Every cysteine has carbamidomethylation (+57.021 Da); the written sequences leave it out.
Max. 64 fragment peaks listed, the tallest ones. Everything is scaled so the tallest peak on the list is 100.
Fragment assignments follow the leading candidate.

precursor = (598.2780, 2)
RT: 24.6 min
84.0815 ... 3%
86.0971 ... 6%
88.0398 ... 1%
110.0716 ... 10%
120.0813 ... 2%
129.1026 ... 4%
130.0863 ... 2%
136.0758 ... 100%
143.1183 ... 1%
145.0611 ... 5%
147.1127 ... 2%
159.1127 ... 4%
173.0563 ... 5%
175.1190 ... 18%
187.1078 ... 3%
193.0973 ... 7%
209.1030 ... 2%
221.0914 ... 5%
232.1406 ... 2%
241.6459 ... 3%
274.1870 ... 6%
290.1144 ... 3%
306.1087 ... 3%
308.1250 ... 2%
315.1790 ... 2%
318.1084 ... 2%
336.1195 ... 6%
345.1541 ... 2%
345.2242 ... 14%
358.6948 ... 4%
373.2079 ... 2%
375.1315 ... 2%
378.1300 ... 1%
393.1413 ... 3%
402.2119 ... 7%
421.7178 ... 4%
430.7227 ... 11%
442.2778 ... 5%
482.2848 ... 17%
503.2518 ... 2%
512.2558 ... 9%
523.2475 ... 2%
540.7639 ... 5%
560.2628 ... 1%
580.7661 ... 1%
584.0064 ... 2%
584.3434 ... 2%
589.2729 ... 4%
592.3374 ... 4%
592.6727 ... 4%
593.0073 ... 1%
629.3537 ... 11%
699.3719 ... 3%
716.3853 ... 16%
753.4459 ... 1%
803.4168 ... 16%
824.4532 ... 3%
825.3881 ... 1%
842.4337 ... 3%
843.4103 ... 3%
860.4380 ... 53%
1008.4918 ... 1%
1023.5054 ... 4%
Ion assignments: y1+ at 175.12, y2+ at 274.19, y3+ at 345.22, y4+ at 482.28, y5+ at 629.35, y5++ at 315.18, y6+ at 716.39, y6++ at 358.69, y7+ at 803.42, y7++ at 402.21, y8+ at 860.44, y8++ at 430.72, y9+ at 1023.51, y9++ at 512.26, y10++ at 540.76, b2+ at 173.06, b3+ at 336.12, b4+ at 393.14, y8-H2O+ at 842.43, y8-NH3+ at 843.41, y8-H2O++ at 421.72, y9-H2O++ at 503.25, b3-H2O+ at 318.11, b4-H2O+ at 375.13, a1+ at 88.04, a2+ at 145.06, a3+ at 308.13, precursor-H2O++ at 589.27, internal GY-CO at 193.10, internal HA at 209.10, internal GY at 221.09, imm. H at 110.07, imm. F at 120.08, imm. Y at 136.08
Rank 1: DGYGSSFHAVR
Estimated probability: 99%
Molecular formula: C52H74N16O17
Bond coverage: 10 of 10
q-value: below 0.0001
Protein's organism: Frankia alni
Order not shown by the fragments: none

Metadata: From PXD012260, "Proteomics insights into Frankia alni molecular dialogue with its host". Origin (species): Frankia alni ACN14a. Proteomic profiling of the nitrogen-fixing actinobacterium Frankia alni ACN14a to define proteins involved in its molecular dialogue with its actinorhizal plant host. Conditions of this sample: strain: ACN14a. The protease here was trypsin. The instrument in this experiment was Q Exactive.